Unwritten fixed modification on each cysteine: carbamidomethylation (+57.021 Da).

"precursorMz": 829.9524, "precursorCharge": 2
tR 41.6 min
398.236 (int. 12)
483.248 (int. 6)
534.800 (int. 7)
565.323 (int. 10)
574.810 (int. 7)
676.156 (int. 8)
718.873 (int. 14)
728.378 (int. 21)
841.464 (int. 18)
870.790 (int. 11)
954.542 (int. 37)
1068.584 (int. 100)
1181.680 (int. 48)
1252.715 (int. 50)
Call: AVGVTHYLLGGIATTW (90%)
PTMs: none; Theoretical neutral mass: 1657.8828 Da; Measured neutral mass: 1657.890 Da; Specificity: one end was not made by the enzyme; Order taken from the database: A1-Y7, T14-W16
What each peak is: b11^2 at 534.800 | b7 at 728.378 | b8 at 841.464 | b9 at 954.542 | b11 at 1068.584 | b12 at 1181.680 | b13 at 1252.715

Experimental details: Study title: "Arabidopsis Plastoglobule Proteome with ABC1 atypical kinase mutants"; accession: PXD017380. Sample from Arabidopsis thaliana. Digestion of the proteins employed trypsin. Measured on Q Exactive.